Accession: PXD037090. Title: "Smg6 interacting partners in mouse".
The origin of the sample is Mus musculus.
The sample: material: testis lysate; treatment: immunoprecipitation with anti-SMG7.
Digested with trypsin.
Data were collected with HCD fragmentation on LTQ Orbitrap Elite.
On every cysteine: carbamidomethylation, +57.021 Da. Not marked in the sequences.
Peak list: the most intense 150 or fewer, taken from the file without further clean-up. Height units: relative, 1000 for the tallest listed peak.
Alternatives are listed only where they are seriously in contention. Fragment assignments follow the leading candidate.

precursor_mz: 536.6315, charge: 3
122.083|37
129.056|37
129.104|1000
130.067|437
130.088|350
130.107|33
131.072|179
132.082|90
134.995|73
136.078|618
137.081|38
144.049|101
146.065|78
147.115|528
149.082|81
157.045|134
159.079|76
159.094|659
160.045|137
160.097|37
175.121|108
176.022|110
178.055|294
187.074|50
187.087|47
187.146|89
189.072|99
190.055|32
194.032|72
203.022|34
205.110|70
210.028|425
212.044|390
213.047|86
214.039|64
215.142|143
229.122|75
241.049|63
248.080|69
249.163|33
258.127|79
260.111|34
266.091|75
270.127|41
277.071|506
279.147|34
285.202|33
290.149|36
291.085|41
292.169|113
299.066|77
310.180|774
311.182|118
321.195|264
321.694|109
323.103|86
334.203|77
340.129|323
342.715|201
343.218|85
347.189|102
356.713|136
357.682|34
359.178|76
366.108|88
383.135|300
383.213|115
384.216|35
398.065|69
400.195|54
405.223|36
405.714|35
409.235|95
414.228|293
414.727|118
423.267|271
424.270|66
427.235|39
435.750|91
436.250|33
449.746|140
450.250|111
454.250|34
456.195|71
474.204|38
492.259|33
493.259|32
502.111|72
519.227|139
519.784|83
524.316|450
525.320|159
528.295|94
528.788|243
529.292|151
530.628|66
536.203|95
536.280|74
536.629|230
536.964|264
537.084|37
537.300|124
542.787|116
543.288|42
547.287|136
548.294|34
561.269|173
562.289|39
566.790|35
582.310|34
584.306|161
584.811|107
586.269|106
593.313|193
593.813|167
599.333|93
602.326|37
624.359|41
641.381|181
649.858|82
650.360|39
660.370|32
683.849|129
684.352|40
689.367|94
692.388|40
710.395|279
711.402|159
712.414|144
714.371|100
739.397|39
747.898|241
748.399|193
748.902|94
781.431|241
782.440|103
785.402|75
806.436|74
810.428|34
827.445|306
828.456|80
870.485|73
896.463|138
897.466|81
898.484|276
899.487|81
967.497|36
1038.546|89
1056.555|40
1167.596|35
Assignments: y1-H2O+ 129.104 | y1-NH3+ 130.088 | y1-H2O+ M+1 130.107 | Y immonium 136.078 | Y immonium M+1 137.081 | y1+ 147.115 | int DA-CO 159.079 | W immonium 159.094 | W immonium M+1 160.097 | int DA 187.074 | int TL-CO 187.146 | int TL 215.142 | int AW 258.127 | y2-H2O+ 292.169 | y2+ 310.180 | y2+ M+1 311.182 | b5++ 321.195 | b5++ M+1 321.694 | y5-NH3++ 347.189 | b6++ 356.713 | int AWT 359.178 | b7-H2O++ 405.223 | b7-NH3++ 405.714 | b7++ 414.228 | b7++ M+1 414.727 | y3+ 423.267 | y3+ M+1 424.270 | b8++ 449.746 | b8++ M+1 450.250 | int DAWT 474.204 | y4+ 524.316 | y4+ M+1 525.320 | int KRQD 528.295 | prec-H2O+++ 530.628 | prec+++ 536.629 | prec+++ M+1 536.964 | prec+++ M+2 537.300 | b9++ 542.787 | b9++ M+1 543.288 | b10-H2O++ 584.306 | b10-H2O++ M+1 584.811 | b10++ 593.313 | b10++ M+1 593.813 | b5-NH3+ 624.359 | b5+ 641.381 | b11++ 649.858 | b11++ M+1 650.360 | y11++ 683.849 | y11++ M+1 684.352 | y5-H2O+ 692.388 | y5+ 710.395 | y5+ M+1 711.402 | y12++ 747.898 | y12++ M+1 748.399 | y12++ M+2 748.902 | y6+ 781.431 | y6+ M+1 782.440 | b7-NH3+ 810.428 | b7+ 827.445 | a8+ 870.485 | y7+ 896.463 | y7+ M+1 897.466 | b8+ 898.484 | b8+ M+1 899.487 | y8+ 967.497 | b10-H2O+ 1167.596
Ranking:
1. LKRQDADAWTLYK - 90%
Molecular formula: C73H114N20O21 | Share of listed intensity explained: 57% | Cleavages seen: 10 of 12 | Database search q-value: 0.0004 | Species: Mus musculus | Precursor neutral mass: 1606.873 Da